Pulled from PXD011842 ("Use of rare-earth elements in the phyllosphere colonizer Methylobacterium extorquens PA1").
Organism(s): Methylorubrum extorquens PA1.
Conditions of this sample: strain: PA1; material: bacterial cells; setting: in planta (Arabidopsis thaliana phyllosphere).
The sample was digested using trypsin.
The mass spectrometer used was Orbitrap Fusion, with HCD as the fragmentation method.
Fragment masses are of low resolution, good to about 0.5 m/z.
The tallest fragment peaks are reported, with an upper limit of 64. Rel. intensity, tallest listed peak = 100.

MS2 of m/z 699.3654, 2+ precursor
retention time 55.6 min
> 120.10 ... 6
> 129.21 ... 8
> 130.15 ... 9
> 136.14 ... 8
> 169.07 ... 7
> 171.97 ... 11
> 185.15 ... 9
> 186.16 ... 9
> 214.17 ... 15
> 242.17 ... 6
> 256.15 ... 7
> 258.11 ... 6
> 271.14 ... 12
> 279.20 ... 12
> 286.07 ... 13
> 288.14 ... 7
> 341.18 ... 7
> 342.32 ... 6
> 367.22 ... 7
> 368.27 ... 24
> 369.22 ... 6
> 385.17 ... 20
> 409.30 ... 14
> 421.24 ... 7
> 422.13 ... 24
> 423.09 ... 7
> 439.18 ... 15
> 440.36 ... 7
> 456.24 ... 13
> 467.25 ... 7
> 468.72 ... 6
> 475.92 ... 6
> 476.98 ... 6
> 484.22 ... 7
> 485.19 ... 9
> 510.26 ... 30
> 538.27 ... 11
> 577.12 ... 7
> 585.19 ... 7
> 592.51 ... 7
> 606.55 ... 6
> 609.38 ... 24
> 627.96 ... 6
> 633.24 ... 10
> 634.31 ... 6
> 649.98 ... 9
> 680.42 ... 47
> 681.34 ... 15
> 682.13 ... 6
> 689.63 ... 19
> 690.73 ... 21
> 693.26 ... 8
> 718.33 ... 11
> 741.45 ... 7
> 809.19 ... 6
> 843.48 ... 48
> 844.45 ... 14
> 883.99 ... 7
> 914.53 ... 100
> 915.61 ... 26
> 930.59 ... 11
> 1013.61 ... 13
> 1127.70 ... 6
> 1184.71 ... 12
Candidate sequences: {"VNGNVAYAVTSFR": "very strong, 99%"}
Modifications: none; Molecular formula: C62H96N18O19; Error: +4.5 ppm; Matched intensity: 62%; Bond coverage: 10 of 12; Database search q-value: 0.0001; Measured neutral mass: 1396.716 Da; Order not fixed by the main ion series: S11-R13
Explained peaks: 120.10 imm F; 136.14 imm Y; 214.17 b2; 271.14 b3; 367.22 b4-H2O; 368.27 b4-NH3; 369.22 b4-NH3 13C; 385.17 b4; 409.30 y3; 456.24 a5; 467.25 b5-NH3; 484.22 b5; 510.26 y4; 538.27 b6-NH3; 609.38 y5; 649.98 y12++; 680.42 y6; 681.34 y6 13C; 690.73 parent-H2O++; 718.33 b7; 843.48 y7; 844.45 y7 13C; 914.53 y8; 915.61 y8 13C; 1013.61 y9; 1127.70 y10; 1184.71 y11